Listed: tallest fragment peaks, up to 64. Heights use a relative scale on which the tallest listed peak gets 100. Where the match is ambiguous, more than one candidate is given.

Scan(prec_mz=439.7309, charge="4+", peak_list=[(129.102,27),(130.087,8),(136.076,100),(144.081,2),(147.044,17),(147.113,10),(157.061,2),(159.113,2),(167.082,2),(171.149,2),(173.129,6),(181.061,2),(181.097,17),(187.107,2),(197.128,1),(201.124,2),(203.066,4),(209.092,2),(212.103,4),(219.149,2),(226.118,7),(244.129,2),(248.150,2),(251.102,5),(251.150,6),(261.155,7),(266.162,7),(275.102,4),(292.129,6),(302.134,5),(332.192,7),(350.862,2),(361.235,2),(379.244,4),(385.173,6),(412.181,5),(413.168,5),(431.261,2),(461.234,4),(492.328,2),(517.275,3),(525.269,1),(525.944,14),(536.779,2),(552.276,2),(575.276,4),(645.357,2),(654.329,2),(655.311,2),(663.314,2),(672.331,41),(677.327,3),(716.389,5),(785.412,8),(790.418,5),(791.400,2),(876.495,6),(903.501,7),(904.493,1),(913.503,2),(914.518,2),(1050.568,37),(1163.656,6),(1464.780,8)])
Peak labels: y1 at 147.11 | y2 at 261.16 | y3 at 332.19 | y4 at 461.23 | y5 at 575.28 | y6 at 672.33 | y7 at 785.41 | y8 at 913.50 | y9 at 1050.57 | y9^3 at 350.86 | y10 at 1163.66 | y13 at 1464.78 | b2 at 292.13 | y1-H2O at 129.10 | y1-NH3 at 130.09 | y2-NH3 at 244.13 | y9-NH3^2 at 517.28 | b2-NH3 at 275.10 | int. SD at 203.07 | int. PN at 212.10 | int. IH at 251.15 | int. HK at 266.16 | int. SDV at 302.13 | int. IHK at 379.24 | int. PNEA at 412.18 | int. IHKI at 492.33 | immonium Y at 136.08
Proposed peptides:
- YQSDVIHKIPNEANK, probability 99%
Elemental formula: C77H122N22O25; Theoretical neutral mass: 1754.8951 Da; Precursor mass error: -0.4 ppm; Cleavages seen: 11 of 14; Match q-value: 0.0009; From protein: Vitellogenin (NEMVEDRAFT_v1g205229, A7S177); Location: 26-40; Precursor neutral mass: 1754.894 Da

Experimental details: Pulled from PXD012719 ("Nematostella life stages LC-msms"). Sample organism: Nematostella vectensis. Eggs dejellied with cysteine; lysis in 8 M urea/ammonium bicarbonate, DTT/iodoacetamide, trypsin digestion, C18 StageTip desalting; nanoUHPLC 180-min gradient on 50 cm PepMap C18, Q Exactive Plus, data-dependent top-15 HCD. Proteolytic enzyme: trypsin. Fragments with a clear isotope pattern were recalculated as singly charged ions.